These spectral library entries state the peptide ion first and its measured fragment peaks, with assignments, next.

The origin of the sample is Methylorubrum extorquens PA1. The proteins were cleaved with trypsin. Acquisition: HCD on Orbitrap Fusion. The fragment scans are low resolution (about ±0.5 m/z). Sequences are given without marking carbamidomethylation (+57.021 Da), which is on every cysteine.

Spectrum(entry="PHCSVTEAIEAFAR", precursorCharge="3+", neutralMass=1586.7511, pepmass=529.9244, data=[
    (120.20, 837, "immonium F"),
    (136.10, 763),
    (157.10, 1288, "y1-18"),
    (169.23, 1207),
    (175.15, 1899, "y1"),
    (186.16, 1111),
    (213.16, 909),
    (215.11, 858),
    (227.27, 1135),
    (229.16, 954, "y2-17"),
    (243.24, 775),
    (244.19, 1379),
    (246.12, 1204, "y2"),
    (254.50, 930),
    (296.45, 895),
    (302.19, 1050),
    (305.17, 870),
    (319.12, 1063),
    (332.82, 2067),
    (341.60, 1013),
    (376.99, 828),
    (393.24, 1642, "y3"),
    (400.92, 1022),
    (406.22, 3079, "b7(2+)"),
    (417.23, 770),
    (432.82, 1114),
    (438.53, 798),
    (441.66, 2566, "b8(2+)"),
    (459.24, 822),
    (462.80, 793),
    (464.20, 5464, "y4"),
    (466.12, 839),
    (482.26, 938, "b4"),
    (487.33, 1041),
    (489.49, 1122),
    (503.44, 986),
    (508.41, 2939),
    (509.43, 1691),
    (512.57, 919),
    (519.71, 1002),
    (521.04, 1508),
    (553.02, 1049),
    (563.42, 1054),
    (567.64, 974),
    (571.45, 849),
    (576.28, 880, "y5-17"),
    (577.73, 875),
    (581.40, 868, "b5"),
    (593.33, 10000, "y5"),
    (594.42, 1636, "y5 iso1"),
    (595.45, 1396),
    (604.31, 1001),
    (607.51, 921),
    (643.23, 1154),
    (664.27, 1412, "b6-18"),
    (665.41, 908),
    (701.50, 1355),
    (706.49, 3484, "y6"),
    (742.80, 909),
    (777.51, 1315, "y7"),
    (811.48, 1423, "b7"),
    (866.06, 970),
    (882.36, 3005, "b8"),
    (883.47, 1876, "b8 iso1")
])
Probability correct: 99%

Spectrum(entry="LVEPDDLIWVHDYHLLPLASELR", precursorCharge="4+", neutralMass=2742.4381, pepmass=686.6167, data=[
    (175.13, 720, "y1"),
    (185.23, 10000, "a2"),
    (186.18, 818),
    (201.15, 805),
    (209.11, 776, "y3(2+)"),
    (213.15, 4810, "b2"),
    (229.15, 663),
    (288.17, 1243, "y2"),
    (328.18, 886),
    (393.40, 4084, "y7(2+)"),
    (414.20, 1027),
    (431.17, 760),
    (433.29, 988),
    (439.15, 2460, "b4"),
    (441.21, 974),
    (450.03, 676, "y8(2+)"),
    (470.69, 842),
    (503.93, 1064),
    (518.06, 720),
    (540.36, 1322),
    (552.26, 1032),
    (554.36, 881, "b5"),
    (575.32, 2944, "y5"),
    (576.44, 875, "y5 iso1"),
    (590.24, 1216),
    (616.24, 829, "b15(3+)"),
    (648.24, 1067),
    (690.60, 908),
    (696.28, 1813),
    (697.08, 1132),
    (714.19, 770, "y12(2+)"),
    (737.79, 1206),
    (738.92, 795),
    (743.40, 1404),
    (752.16, 3630),
    (753.31, 2971),
    (756.99, 674),
    (761.03, 1149),
    (767.31, 748),
    (782.55, 3269, "y13(2+) or b7"),
    (785.54, 8169, "y7"),
    (786.53, 3884, "y7 iso1"),
    (787.44, 900),
    (794.93, 915),
    (801.67, 3699, "y20(3+)"),
    (802.30, 770),
    (808.73, 2661),
    (809.82, 1830),
    (813.79, 814),
    (832.07, 1058, "y14(2+)"),
    (832.68, 1239),
    (838.67, 1268),
    (839.51, 1599),
    (852.98, 719),
    (867.55, 684),
    (898.76, 3428, "y8"),
    (899.71, 1132, "y8 iso1"),
    (925.21, 4341, "y15(2+)"),
    (926.06, 1892),
    (981.97, 2249, "y16(2+)"),
    (1011.67, 1899, "y9"),
    (1064.66, 934),
    (1092.70, 878),
    (1153.43, 1387, "y19(2+)")
])
Probability correct: 99%

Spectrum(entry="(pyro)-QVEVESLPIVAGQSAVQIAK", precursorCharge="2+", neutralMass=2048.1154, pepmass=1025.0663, data=[
    (159.17, 657),
    (169.01, 688),
    (183.17, 891, "a2"),
    (211.04, 1137, "b2"),
    (212.09, 782),
    (229.08, 900),
    (298.43, 1577),
    (299.16, 586),
    (316.05, 626),
    (329.93, 603),
    (340.09, 2776, "b3"),
    (340.97, 757),
    (343.09, 598),
    (411.16, 3188, "a4"),
    (412.17, 1122),
    (433.50, 684),
    (439.18, 10000, "b4"),
    (440.22, 2491, "b4 iso1"),
    (483.21, 677),
    (487.36, 680),
    (558.15, 693),
    (568.28, 2229, "b5"),
    (569.37, 767, "b5 iso1"),
    (570.08, 630),
    (571.31, 575),
    (575.24, 720),
    (613.43, 596),
    (617.57, 823),
    (637.24, 4077, "b6-18"),
    (638.22, 1965),
    (641.84, 1161, "y13(2+)"),
    (642.52, 570),
    (655.42, 1224, "b6"),
    (656.38, 1396),
    (698.49, 707, "y7-18"),
    (716.53, 589, "y7"),
    (736.81, 789),
    (750.64, 819, "b7-18"),
    (803.16, 956),
    (813.34, 892),
    (821.63, 621),
    (848.86, 635),
    (901.59, 1920, "y9"),
    (902.64, 1281, "y9 iso1"),
    (925.45, 859),
    (972.62, 1849, "y10"),
    (973.59, 623, "y10 iso1"),
    (979.00, 646),
    (995.45, 834),
    (1011.43, 659),
    (1015.39, 1023),
    (1064.67, 671),
    (1071.64, 626, "y11"),
    (1072.88, 670),
    (1125.69, 600),
    (1133.53, 761),
    (1163.67, 668),
    (1223.15, 953),
    (1253.26, 568),
    (1281.86, 2712, "y13"),
    (1282.92, 4678),
    (1396.14, 974),
    (1473.25, 625),
    (1482.91, 589)
])
Probability correct: 99%

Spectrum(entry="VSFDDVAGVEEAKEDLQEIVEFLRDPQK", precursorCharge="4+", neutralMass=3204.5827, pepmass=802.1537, data=[
    (120.17, 4163, "immonium F"),
    (129.19, 609, "y1-18"),
    (159.11, 3589, "a2"),
    (187.10, 1963, "b2"),
    (207.25, 1077),
    (226.20, 681),
    (235.19, 810),
    (316.09, 1017, "b3-18"),
    (372.23, 4531, "y3"),
    (373.25, 831, "y3 iso1"),
    (378.09, 1307),
    (445.32, 587),
    (449.27, 1036, "b4"),
    (465.31, 557),
    (546.18, 776, "b5-18"),
    (564.16, 1225, "b5"),
    (565.45, 721),
    (566.64, 743),
    (643.36, 562, "y5"),
    (729.73, 586),
    (772.96, 782, "y19(3+)"),
    (796.71, 667, "b15(2+)"),
    (798.01, 845, "p-18(4+)"),
    (806.98, 793),
    (825.09, 3418, "y21(3+)"),
    (825.95, 1157),
    (848.74, 9082, "y22(3+)"),
    (849.63, 2103),
    (865.50, 610, "y14(2+)"),
    (881.81, 5259, "y23(3+)"),
    (920.08, 4692, "y24(3+)"),
    (930.19, 1301, "y15(2+)"),
    (931.43, 579),
    (956.29, 555),
    (958.42, 9941, "y25(3+)"),
    (959.32, 1328),
    (973.64, 665),
    (981.32, 560, "b18(2+)"),
    (994.67, 601),
    (1001.96, 739),
    (1007.62, 10000, "y26(3+)"),
    (1029.62, 660),
    (1030.36, 1741, "y27-18(3+)"),
    (1032.77, 713, "y8"),
    (1033.96, 566, "y8 iso1"),
    (1036.51, 7983, "y27(3+)"),
    (1037.29, 1642),
    (1051.44, 587),
    (1086.79, 1804),
    (1094.44, 1985, "y18(2+)"),
    (1131.72, 903, "y9"),
    (1136.55, 598),
    (1158.94, 3027, "y19(2+)"),
    (1193.91, 983),
    (1199.73, 587),
    (1208.77, 923),
    (1228.17, 556),
    (1236.92, 3896, "y21(2+)"),
    (1237.78, 1691),
    (1251.46, 1692),
    (1272.44, 3108, "y22(2+)"),
    (1325.27, 1711),
    (1368.60, 1080),
    (1373.98, 555, "y11")
])
Probability correct: 99%

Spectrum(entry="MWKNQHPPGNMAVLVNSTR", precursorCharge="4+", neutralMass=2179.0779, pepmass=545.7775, data=[
    (157.16, 2428, "y1-18"),
    (159.07, 1917, "immonium W"),
    (173.09, 997),
    (175.26, 1174, "y1"),
    (185.19, 1716),
    (186.09, 2048),
    (229.99, 1462),
    (290.02, 2144),
    (302.17, 1351),
    (339.02, 1069),
    (345.74, 1205),
    (373.80, 1025),
    (395.14, 1139),
    (397.25, 1216),
    (415.51, 1434),
    (417.19, 1108),
    (431.92, 2014),
    (437.18, 1065),
    (460.15, 2517),
    (474.41, 983),
    (477.23, 10000, "y4"),
    (478.22, 1143, "y4 iso1"),
    (496.45, 958),
    (507.16, 1272),
    (520.63, 1119),
    (527.26, 892),
    (538.68, 879, "b9(2+)"),
    (576.38, 9980, "y5"),
    (577.42, 2262, "y5 iso1"),
    (587.68, 2313),
    (596.04, 6191, "b10(2+)"),
    (597.92, 1149),
    (617.67, 1378),
    (623.14, 1083),
    (651.14, 1106),
    (653.19, 1632),
    (659.45, 1168),
    (661.48, 3459, "b11(2+)"),
    (676.39, 1831),
    (680.15, 1215),
    (681.07, 1173),
    (688.22, 2084),
    (688.99, 2422),
    (689.63, 4153, "y6"),
    (690.48, 1343, "y6 iso1"),
    (691.17, 1476),
    (693.83, 891),
    (694.88, 1337),
    (696.98, 4077, "b12(2+)"),
    (697.96, 2344),
    (726.35, 2766),
    (727.23, 1531),
    (732.76, 1055),
    (737.75, 2209),
    (746.70, 6123, "b13(2+) or y14(2+)"),
    (788.70, 3015, "y7"),
    (789.61, 1801, "y7 iso1"),
    (803.28, 1181, "b14(2+)"),
    (918.37, 1631),
    (1020.82, 938),
    (1057.58, 956),
    (1058.51, 998),
    (1075.68, 953),
    (1076.53, 1750, "b9")
])
Probability correct: 99%